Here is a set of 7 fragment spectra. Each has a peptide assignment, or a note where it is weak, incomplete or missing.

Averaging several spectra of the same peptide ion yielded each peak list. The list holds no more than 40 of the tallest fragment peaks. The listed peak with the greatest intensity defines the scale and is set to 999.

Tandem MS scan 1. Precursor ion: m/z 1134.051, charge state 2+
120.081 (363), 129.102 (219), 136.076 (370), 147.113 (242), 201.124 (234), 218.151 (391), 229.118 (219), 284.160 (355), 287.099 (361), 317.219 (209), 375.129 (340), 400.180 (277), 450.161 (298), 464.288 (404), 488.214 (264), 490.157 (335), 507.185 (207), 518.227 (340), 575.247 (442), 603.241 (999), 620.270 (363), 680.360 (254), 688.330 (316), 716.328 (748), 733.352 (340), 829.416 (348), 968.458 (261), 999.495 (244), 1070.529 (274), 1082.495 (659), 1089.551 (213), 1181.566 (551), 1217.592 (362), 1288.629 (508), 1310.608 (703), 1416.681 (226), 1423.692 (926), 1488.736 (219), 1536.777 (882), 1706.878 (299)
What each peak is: 120.08 immonium F; 136.08 immonium Y; 284.16 b3-H2O; 680.36 y6-H2O; 999.50 y9; 1070.53 y10; 1217.59 y11; 1288.63 y12; 1416.68 y13
Candidate: STLYSLDAQAFAEATESLHGR
ID confidence: good
Competing matches: none close

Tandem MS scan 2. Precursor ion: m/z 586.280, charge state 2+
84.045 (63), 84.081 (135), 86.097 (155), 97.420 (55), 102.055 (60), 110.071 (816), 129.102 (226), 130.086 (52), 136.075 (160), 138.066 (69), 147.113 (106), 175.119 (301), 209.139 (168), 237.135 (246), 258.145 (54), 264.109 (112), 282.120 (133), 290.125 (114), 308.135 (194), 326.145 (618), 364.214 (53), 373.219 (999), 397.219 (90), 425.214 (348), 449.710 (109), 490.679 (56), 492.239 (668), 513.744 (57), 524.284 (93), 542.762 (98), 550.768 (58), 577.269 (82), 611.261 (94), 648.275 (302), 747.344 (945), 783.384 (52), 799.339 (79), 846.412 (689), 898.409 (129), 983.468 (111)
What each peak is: 110.07 immonium H; 175.12 y1; 209.14 int HV-CO; 237.14 int HV; 308.14 b3-H2O; 326.15 b3; 373.22 y3; 397.22 a4; 425.21 b4; 492.24 y8 2+; 524.28 b5; 542.76 y9 2+; 577.27 precursor-H2O 2+; 648.28 y5; 747.34 y6; 799.34 b7; 846.41 y7; 983.47 y8
Candidate: STHVVC[Carbamidomethyl]DPTR
ID confidence: firm
Competing matches: none close

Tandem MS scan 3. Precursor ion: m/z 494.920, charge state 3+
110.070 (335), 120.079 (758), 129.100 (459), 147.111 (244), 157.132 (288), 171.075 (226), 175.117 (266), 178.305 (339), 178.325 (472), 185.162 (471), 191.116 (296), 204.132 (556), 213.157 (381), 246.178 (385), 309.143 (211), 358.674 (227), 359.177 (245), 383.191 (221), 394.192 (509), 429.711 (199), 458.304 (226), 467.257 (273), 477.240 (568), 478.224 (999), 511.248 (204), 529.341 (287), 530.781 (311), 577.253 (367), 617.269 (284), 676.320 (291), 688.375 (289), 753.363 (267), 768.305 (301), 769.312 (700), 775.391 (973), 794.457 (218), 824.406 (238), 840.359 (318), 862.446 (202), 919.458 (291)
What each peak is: 110.07 immonium H; 171.08 b2-H2O; 175.12 y1; 458.30 y4; 529.34 y5; 530.78 y10 2+; 794.46 y8
Candidate: STAYHEAGHAIIGR
ID confidence: good
Competing matches: none close

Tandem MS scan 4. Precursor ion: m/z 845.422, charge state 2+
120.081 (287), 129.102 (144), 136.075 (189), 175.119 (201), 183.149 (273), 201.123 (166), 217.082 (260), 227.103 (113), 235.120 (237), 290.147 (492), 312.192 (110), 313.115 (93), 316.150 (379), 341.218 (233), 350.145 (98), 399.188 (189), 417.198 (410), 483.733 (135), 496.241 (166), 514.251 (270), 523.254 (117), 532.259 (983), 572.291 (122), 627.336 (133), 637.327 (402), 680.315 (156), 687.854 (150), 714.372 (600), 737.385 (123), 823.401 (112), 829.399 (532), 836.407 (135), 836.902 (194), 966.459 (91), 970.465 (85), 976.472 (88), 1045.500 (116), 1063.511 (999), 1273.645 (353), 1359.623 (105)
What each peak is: 129.10 y1-H2O; 201.12 int VT; 217.08 b2; 235.12 int PH; 312.19 int TPI; 316.15 b3; 341.22 y3; 350.15 int PHN[Deamidated]; 399.19 b4-H2O; 417.20 b4; 483.73 y8 2+; 496.24 b5-H2O; 514.25 b5; 532.26 y9 2+; 627.34 b6; 637.33 y11 2+; 687.85 y12 2+; 714.37 y6; 737.39 y13 2+; 829.40 y7; 836.90 precursor-NH3 2+; 966.46 y8; 976.47 b9; 1063.51 y9; 1273.65 y11
Candidate: TDVTPIPHN[Deamidated]GC[Carbamidomethyl]RPPK
ID confidence: firm
Competing matches: none close

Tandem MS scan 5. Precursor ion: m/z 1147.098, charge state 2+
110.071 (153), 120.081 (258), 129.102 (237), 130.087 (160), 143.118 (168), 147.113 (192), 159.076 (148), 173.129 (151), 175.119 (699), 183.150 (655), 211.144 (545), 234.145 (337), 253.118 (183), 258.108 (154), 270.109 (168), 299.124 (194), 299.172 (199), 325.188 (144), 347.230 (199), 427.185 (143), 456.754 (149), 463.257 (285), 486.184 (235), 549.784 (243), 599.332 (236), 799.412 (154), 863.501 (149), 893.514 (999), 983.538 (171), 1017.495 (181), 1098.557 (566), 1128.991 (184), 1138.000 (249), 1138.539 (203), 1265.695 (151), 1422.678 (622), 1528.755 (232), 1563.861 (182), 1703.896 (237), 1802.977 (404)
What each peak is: 120.08 immonium F; 129.10 y1-H2O; 130.09 y1-NH3; 147.11 y1; 234.15 y2; 347.23 y3; 549.78 b10 2+; 799.41 b7; 983.54 b9; 1098.56 b10; 1528.76 b14
Candidate: TRPEAPFLADLAMDFASILSK
ID confidence: good
Competing matches: none close

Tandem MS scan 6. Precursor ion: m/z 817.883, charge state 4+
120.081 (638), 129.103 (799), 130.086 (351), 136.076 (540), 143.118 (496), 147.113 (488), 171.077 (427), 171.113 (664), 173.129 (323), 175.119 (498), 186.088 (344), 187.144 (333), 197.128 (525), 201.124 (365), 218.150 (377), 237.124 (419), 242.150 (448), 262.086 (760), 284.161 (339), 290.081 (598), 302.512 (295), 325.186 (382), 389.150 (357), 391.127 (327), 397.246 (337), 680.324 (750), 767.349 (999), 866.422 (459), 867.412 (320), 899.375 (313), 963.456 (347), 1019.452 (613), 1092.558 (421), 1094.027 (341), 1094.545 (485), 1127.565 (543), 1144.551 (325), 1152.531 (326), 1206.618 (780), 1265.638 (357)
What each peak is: 120.08 immonium F; 129.10 y1-H2O; 130.09 y1-NH3; 136.08 immonium Y; 147.11 y1; 201.12 y2-NH3; 218.15 y2; 262.09 b2; 391.13 b3; 1127.57 y10
Candidate: TC[Carbamidomethyl]EIDLEAHGEFETTSALHTYFNVGDIAK
ID confidence: tentative
Competing matches: none close

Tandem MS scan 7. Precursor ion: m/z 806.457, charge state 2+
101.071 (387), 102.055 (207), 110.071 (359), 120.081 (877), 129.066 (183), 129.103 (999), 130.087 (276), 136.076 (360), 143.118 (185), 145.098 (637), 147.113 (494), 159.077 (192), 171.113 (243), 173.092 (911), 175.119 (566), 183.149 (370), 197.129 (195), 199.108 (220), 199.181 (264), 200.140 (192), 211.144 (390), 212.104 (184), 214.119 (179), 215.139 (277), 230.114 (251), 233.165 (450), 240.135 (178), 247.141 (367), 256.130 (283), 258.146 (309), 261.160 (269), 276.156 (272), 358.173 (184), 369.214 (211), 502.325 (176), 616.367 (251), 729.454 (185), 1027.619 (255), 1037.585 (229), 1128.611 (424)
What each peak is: 101.07 immonium Q; 102.06 immonium E; 129.10 y1-H2O; 130.09 y1-NH3; 145.10 a2; 147.11 y1; 173.09 b2; 212.10 b3-H2O; 230.11 b3; 258.15 y2-H2O; 276.16 y2; 358.17 b4; 502.33 y4; 616.37 y5; 729.45 y6; 1027.62 y9
Candidate: TAGQAGVANLLNLIEK
ID confidence: firm
Competing matches: none close

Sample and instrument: Derived from Escherichia coli. Peptide fragmentation: HCD.